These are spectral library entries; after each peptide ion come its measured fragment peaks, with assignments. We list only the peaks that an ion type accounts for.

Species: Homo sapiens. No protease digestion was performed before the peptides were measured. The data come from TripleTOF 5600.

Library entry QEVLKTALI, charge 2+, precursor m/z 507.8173
86.099=100% (immonium L/I); 132.104=22% (y1); 240.095=30% (b2-H2O);
258.110=63% (b2); 339.170=58% (b3-H2O); 357.184=25% (b3);
452.254=36% (b4-H2O); 470.264=34% (b4); 527.356=93% (y5-H2O);
545.360=98% (y5); 580.339=29% (b5-H2O); 658.447=95% (y6);
682.369=29% (b6-NH3); 757.531=45% (y7); 866.482=26% (b8-NH3)
Confidence in the match: good

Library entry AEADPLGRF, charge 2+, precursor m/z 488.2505
86.099=3% (immonium L/I); 173.094=45% (a2); 187.071=3% (int AD);
201.087=53% (b2); 272.124=9% (b3); 305.160=3% (y2-NH3);
316.114=4% (int EAD); 379.204=5% (y3); 387.155=9% (b4);
492.288=7% (y4); 572.320=3% (y5-NH3); 589.349=100% (y5);
704.368=7% (y6); 775.406=15% (y7)
Confidence in the match: firm

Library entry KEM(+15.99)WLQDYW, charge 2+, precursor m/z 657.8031
84.082=77% (immonium K-NH3); 86.098=52% (immonium L/I); 101.072=12% (immonium Q);
136.076=100% (immonium Y); 159.091=53% (immonium W); 205.096=97% (y1);
240.135=10% (b2-H2O); 368.163=26% (y2); 447.204=14% (int M(+15.99)WL);
591.266=12% (b4); 640.348=10% (b5-CH4SO); 704.339=10% (b5);
947.431=16% (b7); 1110.490=8% (b8)
Confidence in the match: good